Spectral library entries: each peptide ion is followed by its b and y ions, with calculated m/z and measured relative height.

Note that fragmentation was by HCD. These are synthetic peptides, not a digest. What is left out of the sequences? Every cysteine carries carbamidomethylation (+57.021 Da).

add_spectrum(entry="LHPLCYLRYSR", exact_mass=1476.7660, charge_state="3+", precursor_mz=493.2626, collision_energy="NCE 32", peaks=[(175.119, 2, "y1"), (251.150, 21, "b2"), (509.250, 2, "y7²⁺"), (565.792, 3, "y8²⁺"), (614.319, 100, "y9²⁺")])

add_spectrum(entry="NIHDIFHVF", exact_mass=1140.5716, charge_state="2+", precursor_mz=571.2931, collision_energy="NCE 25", peaks=[(166.086, 50, "y1"), (228.134, 9, "b2"), (265.155, 17, "y2"), (365.193, 11, "b3"), (402.214, 6, "y3"), (439.219, 100, "b7²⁺"), (457.730, 63, "y7²⁺"), (488.754, 64, "b8²⁺"), (514.272, 7, "y8²⁺"), (549.282, 9, "y4"), (593.304, 5, "b5"), (662.366, 4, "y5"), (740.373, 16, "b6"), (777.393, 16, "y6"), (877.432, 23, "b7"), (914.452, 37, "y7"), (976.500, 12, "b8")])

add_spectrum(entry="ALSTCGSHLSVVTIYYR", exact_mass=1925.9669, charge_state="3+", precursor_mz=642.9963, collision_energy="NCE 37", peaks=[(175.119, 25, "y1"), (185.128, 34, "b2"), (272.160, 4, "b3"), (338.182, 14, "y2"), (464.221, 3, "b9²⁺"), (501.246, 35, "y3"), (614.330, 21, "y4"), (625.848, 8, "y10²⁺"), (669.364, 3, "y11²⁺"), (697.875, 3, "y12²⁺"), (715.377, 54, "y5"), (777.890, 10, "y13²⁺"), (814.446, 42, "y6"), (828.414, 4, "y14²⁺"), (871.930, 18, "y15²⁺"), (876.935, 1, "b16²⁺"), (913.514, 26, "y7"), (927.435, 2, "b9"), (1000.546, 100, "y8"), (1014.467, 3, "b10"), (1113.630, 52, "y9"), (1250.689, 15, "y10"), (1337.721, 4, "y11"), (1394.743, 9, "y12"), (1554.773, 2, "y13")])

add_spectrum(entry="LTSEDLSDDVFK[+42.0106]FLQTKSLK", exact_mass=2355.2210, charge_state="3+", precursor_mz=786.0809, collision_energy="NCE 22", peaks=[(147.113, 1, "y1"), (215.139, 34, "b2"), (347.229, 1, "y3"), (431.214, 3, "b4"), (546.241, 4, "b5"), (659.325, 2, "b6"), (690.916, 1, "y11²⁺"), (704.430, 1, "y6"), (805.943, 7, "y13²⁺"), (817.514, 1, "y7"), (849.459, 27, "y14²⁺"), (906.001, 13, "y15²⁺"), (963.515, 28, "y16²⁺"), (1028.036, 13, "y17²⁺"), (1071.552, 100, "y18²⁺"), (1122.076, 18, "y19²⁺"), (1134.688, 1, "y9")])

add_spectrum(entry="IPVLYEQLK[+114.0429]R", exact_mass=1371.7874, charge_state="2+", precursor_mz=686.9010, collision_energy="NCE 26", peaks=[(175.119, 6, "y1"), (211.144, 15, "b2"), (310.213, 26, "b3"), (417.257, 6, "y2"), (423.297, 13, "b4"), (475.756, 2, "y6²⁺"), (530.341, 6, "y3"), (532.298, 4, "y7²⁺"), (581.833, 5, "y8²⁺"), (586.360, 6, "b5"), (630.359, 100, "y9²⁺"), (658.399, 13, "y4"), (715.403, 4, "b6"), (787.442, 21, "y5"), (843.461, 3, "b7"), (950.505, 40, "y6"), (956.545, 2, "b8"), (1063.589, 33, "y7"), (1162.658, 17, "y8"), (1198.683, 3, "b9"), (1259.711, 6, "y9")])